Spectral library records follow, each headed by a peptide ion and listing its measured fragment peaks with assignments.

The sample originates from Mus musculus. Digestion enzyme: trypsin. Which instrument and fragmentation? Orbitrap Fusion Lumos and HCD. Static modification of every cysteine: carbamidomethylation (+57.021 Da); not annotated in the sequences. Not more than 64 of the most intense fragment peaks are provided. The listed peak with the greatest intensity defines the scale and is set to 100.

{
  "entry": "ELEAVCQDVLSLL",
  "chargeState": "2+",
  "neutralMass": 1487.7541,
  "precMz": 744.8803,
  "mz_values": [120.081, 130.086, 133.086, 143.118, 147.114, 171.113, 173.129, 178.221, 197.129, 201.087, 201.124, 215.141, 225.123, 227.176, 243.135, 251.068, 260.198, 270.182, 273.135, 289.097, 343.095, 354.167, 372.177, 373.283, 383.266, 393.141, 404.125, 425.204, 443.212, 470.245, 475.199, 503.194, 506.220, 524.272, 536.344, 542.283, 619.310, 650.392, 685.293, 702.319, 703.292, 722.885, 765.418, 802.376, 819.432, 830.378, 871.433, 878.502, 892.457, 892.787, 904.483, 904.970, 905.453, 927.399, 945.400, 991.587, 1026.458, 1031.470, 1044.472, 1078.619, 1167.585, 1168.573, 1191.703, 1226.583],
  "intensity_values": [8, 9, 9, 9, 22, 7, 11, 9, 9, 8, 13, 20, 11, 6, 10, 28, 17, 18, 12, 6, 29, 15, 9, 10, 7, 11, 38, 26, 16, 44, 11, 24, 12, 16, 7, 26, 10, 16, 10, 10, 7, 8, 72, 8, 8, 6, 14, 100, 9, 6, 8, 7, 7, 7, 49, 39, 9, 7, 35, 93, 10, 12, 49, 14],
  "label": ["", "", "", "", "", "", "", "", "", "", "", "a2", "b2-H2O", "y2-H2O", "b2", "", "", "", "", "", "", "b3-H2O", "b3", "", "", "", "internal-CQD", "b4-H2O", "b4", "", "", "internal-VCQD", "", "b5-H2O", "", "b5", "", "", "", "b6", "", "", "", "a7", "", "b7", "", "", "", "", "", "", "", "b8-H2O", "b8", "", "b9-H2O", "", "b9", "", "", "", "", "b11-H2O"]
}
Estimated confidence: 90%

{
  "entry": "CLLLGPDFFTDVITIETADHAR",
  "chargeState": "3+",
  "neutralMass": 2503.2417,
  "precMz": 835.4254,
  "mz_values": [120.081, 159.092, 178.218, 178.236, 227.177, 246.128, 274.123, 331.143, 360.158, 383.216, 387.207, 500.294, 514.171, 564.248, 670.328, 684.875, 712.464, 721.373, 749.405, 767.450, 768.465, 780.322, 792.924, 795.405, 799.371, 818.405, 820.449, 829.407, 829.739, 838.421, 866.528, 866.961, 868.440, 875.458, 894.961, 912.448, 916.479, 923.480, 949.448, 956.473, 966.477, 974.494, 979.003, 988.018, 992.478, 994.487, 1002.987, 1009.599, 1013.507, 1059.533, 1079.575, 1116.082, 1124.599, 1125.583, 1126.592, 1225.664, 1226.644, 1293.733, 1340.672, 1341.678, 1368.735, 1441.719, 1442.744, 1588.796],
  "intensity_values": [8, 9, 9, 10, 8, 59, 79, 7, 24, 12, 100, 14, 7, 6, 16, 39, 7, 10, 7, 12, 6, 7, 6, 7, 35, 8, 6, 15, 25, 14, 7, 7, 12, 22, 10, 22, 6, 16, 9, 6, 18, 47, 8, 7, 13, 8, 76, 41, 71, 41, 19, 26, 12, 6, 49, 20, 34, 10, 10, 14, 9, 25, 13, 10],
  "label": ["imm. F", "", "", "", "internal-LL", "a2", "b2", "", "internal-PDF", "y3", "b3", "b4", "", "", "y6", "", "", "y13(2+)", "", "", "", "", "", "", "y7", "", "", "precursor-H2O(3+)", "precursor-NH3(3+)", "", "", "", "y15(2+)", "", "", "y8", "", "", "", "", "", "y17(2+)", "", "", "", "y18-NH3(2+)", "y18(2+)", "", "y9", "y19(2+)", "", "y20(2+)", "", "", "y10", "y11", "", "", "y12", "y12+i", "", "y13", "", "y14"]
}
Estimated confidence: 99%

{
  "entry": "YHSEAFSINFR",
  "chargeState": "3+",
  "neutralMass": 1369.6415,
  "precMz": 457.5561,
  "mz_values": [120.081, 129.103, 136.076, 145.098, 147.113, 148.446, 155.082, 157.098, 157.133, 173.093, 173.129, 175.119, 185.093, 185.129, 187.145, 200.139, 248.161, 249.161, 268.166, 277.155, 284.104, 301.131, 322.190, 361.245, 388.162, 419.205, 436.232, 440.219, 447.200, 448.257, 451.262, 453.175, 485.773, 494.778, 499.198, 499.771, 517.207, 524.312, 534.301, 543.305, 549.317, 560.243, 561.340, 570.234, 588.243, 599.847, 619.336, 620.343, 631.367, 636.349, 637.395, 644.868, 689.432, 707.319, 730.438, 735.312, 783.413, 800.458, 804.321, 804.468, 822.344, 901.518, 988.547, 1085.603],
  "intensity_values": [70, 11, 33, 22, 14, 15, 10, 21, 8, 20, 21, 15, 29, 9, 18, 6, 14, 49, 19, 23, 8, 32, 16, 11, 6, 12, 100, 7, 8, 49, 74, 7, 7, 31, 6, 17, 13, 19, 16, 78, 41, 10, 7, 9, 42, 33, 6, 7, 11, 72, 53, 11, 11, 7, 20, 15, 7, 49, 12, 8, 14, 69, 24, 13],
  "label": ["imm. F", "", "imm. Y", "", "", "", "", "", "", "", "", "y1", "", "", "", "", "", "", "", "", "", "b2", "y2", "", "b3", "y3-NH3", "y3", "", "", "", "", "", "", "", "b4-H2O", "", "b4", "", "", "", "y4", "", "", "b5-H2O", "b5", "", "", "", "", "y5", "", "", "", "a6", "", "b6", "y6", "", "", "", "b7", "", "", ""]
}
Estimated confidence: 99%